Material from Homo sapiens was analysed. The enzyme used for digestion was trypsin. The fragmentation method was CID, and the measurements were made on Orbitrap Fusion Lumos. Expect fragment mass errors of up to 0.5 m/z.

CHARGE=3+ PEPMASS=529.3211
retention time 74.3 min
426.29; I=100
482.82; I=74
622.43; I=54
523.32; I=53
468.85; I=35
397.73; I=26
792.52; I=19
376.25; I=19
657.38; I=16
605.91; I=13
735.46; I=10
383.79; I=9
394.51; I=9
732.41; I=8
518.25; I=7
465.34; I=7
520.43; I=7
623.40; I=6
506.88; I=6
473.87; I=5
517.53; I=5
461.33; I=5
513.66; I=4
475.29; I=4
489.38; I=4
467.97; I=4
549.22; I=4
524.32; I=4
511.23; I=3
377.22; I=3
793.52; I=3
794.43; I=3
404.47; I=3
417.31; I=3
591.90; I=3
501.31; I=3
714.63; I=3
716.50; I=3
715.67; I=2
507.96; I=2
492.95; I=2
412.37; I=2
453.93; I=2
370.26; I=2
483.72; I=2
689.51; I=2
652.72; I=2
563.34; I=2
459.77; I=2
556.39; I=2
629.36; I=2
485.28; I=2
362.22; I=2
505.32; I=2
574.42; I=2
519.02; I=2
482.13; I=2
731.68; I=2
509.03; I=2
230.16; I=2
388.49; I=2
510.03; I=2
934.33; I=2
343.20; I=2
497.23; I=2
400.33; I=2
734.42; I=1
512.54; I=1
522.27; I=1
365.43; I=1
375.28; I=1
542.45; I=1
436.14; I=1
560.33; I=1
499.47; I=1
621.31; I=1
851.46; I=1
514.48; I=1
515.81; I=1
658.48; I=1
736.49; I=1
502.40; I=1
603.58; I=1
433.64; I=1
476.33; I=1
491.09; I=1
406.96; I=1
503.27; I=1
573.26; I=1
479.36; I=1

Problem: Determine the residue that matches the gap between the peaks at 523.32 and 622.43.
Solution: The gap equals 99.11 and corresponds to valine (V), which has a residue mass of 99.07.

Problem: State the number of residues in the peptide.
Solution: A total of 11 residues.

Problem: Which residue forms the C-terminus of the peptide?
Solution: K, that is, lysine.

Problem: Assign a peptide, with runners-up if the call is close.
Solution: [TMT6plex]-IGEGAHGIVFK[TMT6plex]
Chance of being right: 0.99

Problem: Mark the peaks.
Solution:
y1 376.25
y1 13C 377.22
b6 2+ 397.73
b7 2+ 426.29
y6 2+ 465.34
b8 2+ 482.82
y2 523.32
y2 13C 524.32
b10 2+ 605.91
y3 622.43
y3 13C 623.40
b5 657.38
b5 13C 658.48
y4 735.46
y4 13C 736.49
y5 792.52
y5 13C 793.52

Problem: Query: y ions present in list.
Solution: y1, y2, y3, y4, y5 and y6.

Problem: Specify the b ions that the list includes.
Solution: b5, b6, b7, b8 and b10.

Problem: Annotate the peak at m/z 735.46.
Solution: Ion: y4. m/z: 735.46. Corresponds to the last 4 residues (IVFK), charge 1+.